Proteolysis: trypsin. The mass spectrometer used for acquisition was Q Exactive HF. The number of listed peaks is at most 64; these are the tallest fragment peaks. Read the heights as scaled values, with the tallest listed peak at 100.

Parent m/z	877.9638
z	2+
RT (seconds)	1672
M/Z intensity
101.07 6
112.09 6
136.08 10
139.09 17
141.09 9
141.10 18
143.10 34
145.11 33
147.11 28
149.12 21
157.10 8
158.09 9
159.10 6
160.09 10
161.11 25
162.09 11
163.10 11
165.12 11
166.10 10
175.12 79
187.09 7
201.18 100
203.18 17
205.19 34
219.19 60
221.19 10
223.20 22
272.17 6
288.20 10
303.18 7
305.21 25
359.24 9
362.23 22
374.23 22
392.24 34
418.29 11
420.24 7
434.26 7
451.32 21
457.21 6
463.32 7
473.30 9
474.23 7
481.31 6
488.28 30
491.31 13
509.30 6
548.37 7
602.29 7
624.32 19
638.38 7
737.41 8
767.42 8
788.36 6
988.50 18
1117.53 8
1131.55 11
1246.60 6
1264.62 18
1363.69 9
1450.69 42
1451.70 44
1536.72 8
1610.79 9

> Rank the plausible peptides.
[+304.2054]-SVFEGSAAVDEALR [confident, 99%]

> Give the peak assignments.
immonium R-17 (112.09); y1-17 (158.09); y1 (175.12); y2 (288.20); y3 (359.24); b1 (392.24); a2 (463.32); b2-18 (473.30); y4 (488.28); b2 (491.31); b3 (638.38); b4 (767.42); y10 (988.50); y11 (1117.53); y12-18 (1246.60); y12 (1264.62); y13 (1363.69)

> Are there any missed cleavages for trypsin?
Zero missed sites.

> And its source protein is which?
Dmx-like 2 (A0A3Q1G2Q7), residues 1249 to 1262.